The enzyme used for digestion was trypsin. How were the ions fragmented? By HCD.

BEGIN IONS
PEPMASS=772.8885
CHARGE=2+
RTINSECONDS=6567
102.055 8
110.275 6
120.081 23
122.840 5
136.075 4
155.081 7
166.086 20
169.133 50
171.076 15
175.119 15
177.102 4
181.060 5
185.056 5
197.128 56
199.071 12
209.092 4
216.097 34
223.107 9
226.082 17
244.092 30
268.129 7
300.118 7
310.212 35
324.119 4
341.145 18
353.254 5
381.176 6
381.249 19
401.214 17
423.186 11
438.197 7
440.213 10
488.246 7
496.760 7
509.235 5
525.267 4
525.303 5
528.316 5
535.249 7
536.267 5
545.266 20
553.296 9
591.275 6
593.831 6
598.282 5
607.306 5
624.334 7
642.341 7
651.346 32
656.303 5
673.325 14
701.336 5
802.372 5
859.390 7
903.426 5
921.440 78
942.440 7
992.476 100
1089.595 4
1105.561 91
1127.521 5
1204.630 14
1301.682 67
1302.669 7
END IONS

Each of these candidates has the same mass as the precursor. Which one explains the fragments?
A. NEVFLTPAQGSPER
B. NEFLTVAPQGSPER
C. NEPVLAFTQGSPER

Candidate C: NEPVLAFTQGSPER. b and y ions that find a matching peak: 8 for A, 8 for B and 16 for C.

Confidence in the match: 0.99
Fragment assignments: 992.476: y9; 1105.561: y10; 921.440: y8; 1301.682: y12; 197.128: int PV; 169.133: int PV-CO; 310.212: int PVL; 216.097: a2; 651.346: y12++; 244.092: b2; 120.081: Imm-F; 545.266: y5; 381.249: int PVLA; 341.145: b3; 226.082: b2-H2O; 401.214: y3; 175.119: y1; 1204.630: y11; 673.325: y6; 423.186: b4-NH3; 440.213: b4; 553.296: b5; 102.055: Imm-E; 624.334: b6; 488.246: y4; 642.341: y12-H2O++; 536.267: b5-NH3; 656.303: y6-NH3; 525.303: a5; 903.426: y8-H2O; 607.306: b6-NH3; 528.316: int PVLAF; 324.119: b3-NH3